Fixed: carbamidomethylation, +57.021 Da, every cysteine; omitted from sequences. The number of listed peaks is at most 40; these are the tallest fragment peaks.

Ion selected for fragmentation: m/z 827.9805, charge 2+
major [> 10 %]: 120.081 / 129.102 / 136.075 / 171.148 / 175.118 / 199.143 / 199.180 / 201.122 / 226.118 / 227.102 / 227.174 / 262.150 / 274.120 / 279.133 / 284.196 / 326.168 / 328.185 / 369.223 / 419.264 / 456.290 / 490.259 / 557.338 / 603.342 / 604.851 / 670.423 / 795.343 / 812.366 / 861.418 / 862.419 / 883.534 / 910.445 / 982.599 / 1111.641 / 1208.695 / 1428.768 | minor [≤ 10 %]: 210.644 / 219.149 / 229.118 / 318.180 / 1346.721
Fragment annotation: 136.075 is imm(Y) | 175.118 is y1 | 199.180 is a2 | 201.122 is internal EV-CO | 227.102 is internal PE | 227.174 is b2 | 229.118 is internal EV | 284.196 is b3 | 326.168 is internal PEV | 456.290 is y4 | 557.338 is y5 | 604.851 is y11++ | 670.423 is y6 | 883.534 is y8 | 982.599 is y9 | 1111.641 is y10 | 1208.695 is y11 | 1428.768 is y13
Best hit: LLGYPEVNVLTPALR, probability 99%
Precursor error: +0.6 ppm | Explained intensity: 52% | Cleavages seen: 10 of 14 | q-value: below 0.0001 | Protein: Importin subunit alpha (LOC116302463, A0A6P8ILG3) | Residues the ladder does not order: N8-V9, P12-L14

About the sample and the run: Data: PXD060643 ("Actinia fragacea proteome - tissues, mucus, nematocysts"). Organism of origin: Actinia fragacea. Conditions of this sample: material: nematocysts; extract: SDT buffer protein extract, trypsin digest. Cleaved with trypsin. The instrument was Q Exactive HF.